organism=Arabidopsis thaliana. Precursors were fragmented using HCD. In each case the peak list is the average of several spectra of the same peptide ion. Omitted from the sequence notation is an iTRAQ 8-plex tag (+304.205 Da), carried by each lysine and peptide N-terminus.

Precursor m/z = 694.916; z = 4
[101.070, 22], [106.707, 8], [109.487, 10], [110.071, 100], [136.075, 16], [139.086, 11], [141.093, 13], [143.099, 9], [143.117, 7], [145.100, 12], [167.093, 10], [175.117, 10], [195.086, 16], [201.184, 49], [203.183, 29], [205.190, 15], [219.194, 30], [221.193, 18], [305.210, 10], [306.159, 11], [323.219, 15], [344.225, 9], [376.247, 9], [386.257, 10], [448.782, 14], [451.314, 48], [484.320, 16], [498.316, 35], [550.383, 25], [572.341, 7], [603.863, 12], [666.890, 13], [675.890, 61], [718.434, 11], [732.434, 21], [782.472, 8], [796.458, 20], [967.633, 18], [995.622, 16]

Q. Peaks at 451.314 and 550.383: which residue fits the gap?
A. The separation is 99.069, consistent with valine (V) at residue mass 99.068.

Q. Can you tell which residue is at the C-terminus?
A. Lysine, symbol K.

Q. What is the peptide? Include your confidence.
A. AGRPIPVPNSGIQISQLGHVK
Probability correct: 0.99
Could also be: none

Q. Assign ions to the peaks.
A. 110.071 immonium H | 675.890 b11++ | 451.314 y1 | 498.316 b7++ | 550.383 y2 | 101.070 immonium Q | 732.434 b12++ | 796.458 b13++ | 967.633 a7 | 195.086 internal-GH | 995.622 b7 | 448.782 b6++ | 666.890 b11-H2O++ | 603.863 b9++ | 167.093 internal-GH-CO | 305.210 whole tag | 376.247 b1 | 344.225 y3++ | 782.472 b5-NH3 | 572.341 b3-NH3

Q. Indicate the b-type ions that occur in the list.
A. b1, b6, b7, b9, b11, b12 and b13.

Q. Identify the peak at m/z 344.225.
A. The m/z 344.225 peak is y3++, meaning the last 3 residues (HVK), charge 2+.

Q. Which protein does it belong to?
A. Chloroplast stem-loop binding protein of 41 kDa b, chloroplastic (CSP41B, Q9SA52), residues 231 to 251.